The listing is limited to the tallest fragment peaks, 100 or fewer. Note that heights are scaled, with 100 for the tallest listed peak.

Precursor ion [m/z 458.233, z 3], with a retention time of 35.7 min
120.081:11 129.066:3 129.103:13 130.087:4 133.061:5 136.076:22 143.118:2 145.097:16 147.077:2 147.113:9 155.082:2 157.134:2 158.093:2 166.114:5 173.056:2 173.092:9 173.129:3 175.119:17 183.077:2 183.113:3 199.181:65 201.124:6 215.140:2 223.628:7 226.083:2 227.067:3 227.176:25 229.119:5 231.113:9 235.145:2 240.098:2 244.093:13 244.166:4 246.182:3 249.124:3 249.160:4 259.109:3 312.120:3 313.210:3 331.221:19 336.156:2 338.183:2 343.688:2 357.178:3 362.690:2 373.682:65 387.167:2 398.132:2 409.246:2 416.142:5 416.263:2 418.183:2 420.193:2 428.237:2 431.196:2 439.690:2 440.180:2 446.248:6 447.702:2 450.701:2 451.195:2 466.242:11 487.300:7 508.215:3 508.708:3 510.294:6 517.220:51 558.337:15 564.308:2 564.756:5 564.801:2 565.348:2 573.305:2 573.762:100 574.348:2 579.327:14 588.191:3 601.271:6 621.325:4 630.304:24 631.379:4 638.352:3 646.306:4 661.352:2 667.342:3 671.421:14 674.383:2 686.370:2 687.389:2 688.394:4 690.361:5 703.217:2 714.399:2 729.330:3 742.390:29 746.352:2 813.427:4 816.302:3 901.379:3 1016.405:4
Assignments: {"175.119": "y1 +R", "331.221": "y2 +R", "166.114": "y2^2+", "446.248": "y3 +D", "223.628": "y3^2+", "746.352": "y7", "373.682": "y7^2+", "431.196": "y8^2+ +D", "517.220": "y10^2+ +DG", "573.762": "y11^2+ +I", "630.304": "y12^2+ +L", "227.176": "b2 +LL", "158.093": "y1-17", "313.210": "y2-18", "428.237": "y3-18", "601.271": "y5-17", "729.330": "y7-17", "901.379": "y9-17", "450.701": "y9-18^2+", "451.195": "y9-17^2+", "1016.405": "y10-17", "508.215": "y10-18^2+", "508.708": "y10-17^2+", "564.756": "y11-18^2+", "199.181": "a2", "129.066": "int(GA)", "173.056": "int(DG)", "201.124": "int(ID-28)", "229.119": "int(ID)"}
Potential peptides:
  LLIDGDGAGDDRR	firm
Modifications: none; Calculated mass: 1371.6743 Da; Explained intensity: 56%; Cleavages seen: 8 of 12; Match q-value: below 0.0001; Residues the ladder does not order: D4-G5, G7-D10
Probable co-eluting peptide: DQLAAQIR (2+, m/z 457.76): b2 244.093, b3 357.178, y3 416.263, y4 487.300, y5 558.337, y6 671.421

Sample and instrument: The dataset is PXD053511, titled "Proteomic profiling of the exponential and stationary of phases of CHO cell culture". Material from Cricetulus griseus was analysed. Recorded for this sample: strain: CHO-K1GS (non-antibody producing); material: cell pellet; medium: CD FortiCHO with 4 mM L-glutamine; treatment: cycloheximide before harvest; dose: 100 µg/ml for 5 min; time: 96 h (exponential phase). Protease: trypsin. MS instrument: Orbitrap Eclipse | fragmentation: HCD.